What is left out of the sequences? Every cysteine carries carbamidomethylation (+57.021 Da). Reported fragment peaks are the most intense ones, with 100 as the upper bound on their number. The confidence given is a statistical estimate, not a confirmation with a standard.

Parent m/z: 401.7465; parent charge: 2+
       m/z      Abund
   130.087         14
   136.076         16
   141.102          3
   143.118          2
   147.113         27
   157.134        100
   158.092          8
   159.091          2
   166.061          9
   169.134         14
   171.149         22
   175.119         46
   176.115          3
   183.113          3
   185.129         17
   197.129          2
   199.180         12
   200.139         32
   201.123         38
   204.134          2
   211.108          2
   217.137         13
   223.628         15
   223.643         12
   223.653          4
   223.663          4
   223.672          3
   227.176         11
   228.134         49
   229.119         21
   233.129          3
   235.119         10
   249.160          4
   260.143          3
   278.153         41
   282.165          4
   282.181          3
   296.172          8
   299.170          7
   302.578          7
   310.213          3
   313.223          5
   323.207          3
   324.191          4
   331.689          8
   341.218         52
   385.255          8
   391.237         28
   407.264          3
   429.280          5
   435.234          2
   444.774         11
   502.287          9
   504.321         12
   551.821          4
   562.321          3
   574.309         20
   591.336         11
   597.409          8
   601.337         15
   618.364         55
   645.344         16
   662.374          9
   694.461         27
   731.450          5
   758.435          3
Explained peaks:
157.13: a2
618.36: y5
341.22: INL internal
278.15: y2
391.24: y3
147.11: y1
185.13: b2
601.34: y5-NH3
130.09: y1-NH3
504.32: y4
299.17: b3
731.45: y6
260.14: y2-H2O
Leading candidate: AINLLMK (0.99)
Modified residues: none; Precursor mass error: +0.3 ppm; Intensity explained: 41%; Bonds covered: 6 of 6; Taxon: Cajanus cajan; Residues the ladder does not order: none

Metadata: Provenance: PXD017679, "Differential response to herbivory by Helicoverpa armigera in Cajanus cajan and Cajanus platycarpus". Taxon: Cajanus cajan. Sample conditions: material: leaf. The digestion used trypsin. The instrument used was Q Exactive HF.